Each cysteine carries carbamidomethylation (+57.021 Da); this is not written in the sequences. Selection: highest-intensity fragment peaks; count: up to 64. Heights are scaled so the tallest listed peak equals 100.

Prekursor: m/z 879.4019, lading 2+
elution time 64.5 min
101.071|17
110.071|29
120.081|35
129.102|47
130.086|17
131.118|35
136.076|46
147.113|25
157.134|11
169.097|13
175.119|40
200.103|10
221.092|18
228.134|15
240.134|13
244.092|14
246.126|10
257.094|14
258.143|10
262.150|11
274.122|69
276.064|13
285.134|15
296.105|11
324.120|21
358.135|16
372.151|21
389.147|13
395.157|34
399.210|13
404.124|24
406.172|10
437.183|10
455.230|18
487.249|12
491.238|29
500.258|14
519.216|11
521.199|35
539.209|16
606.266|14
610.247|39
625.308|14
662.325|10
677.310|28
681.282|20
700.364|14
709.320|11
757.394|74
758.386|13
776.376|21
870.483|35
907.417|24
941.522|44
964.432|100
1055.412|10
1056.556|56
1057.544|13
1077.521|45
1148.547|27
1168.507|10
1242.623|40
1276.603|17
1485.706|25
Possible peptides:
#1 (pyro)-QDPASGAALGMVADCGVR, probability 99%
Monoisotopic mass: 1756.7873 Da | Error: +1.1 ppm | Explained intensity: 36% | Protein: Succinate-semialdehyde dehydrogenase, mitochondrial (ALDH5A1, P51649) | Precursor neutral mass: 1756.789 Da | Order not shown by the fragments: Q1-P3, C15-V17
Identified fragments:
  175.119 y1 +R
  491.238 y4 +CGV
  606.266 y5 +D
  677.310 y6 +A
  776.376 y7 +V
  907.417 y8 +M
  964.432 y9 +G
  1077.521 y10 +L
  1148.547 y11 +A
  1276.603 y13 +GA
  324.120 b3 +(pyro)-QDP
  395.157 b4 +A
  539.209 b6 +SG
  610.247 b7 +A
  681.282 b8 +A
  521.199 b6-H2O
  200.103 int GAA
  404.124 int ADCG
  101.071 imm. Q

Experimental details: The biological source of the sample is Homo sapiens. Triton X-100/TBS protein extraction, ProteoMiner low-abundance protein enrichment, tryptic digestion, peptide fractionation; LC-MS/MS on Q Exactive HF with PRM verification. Recorded for this sample: material: liver tissue; method: LC-MS/MS, Q Exactive HF. Precursors were fragmented using HCD.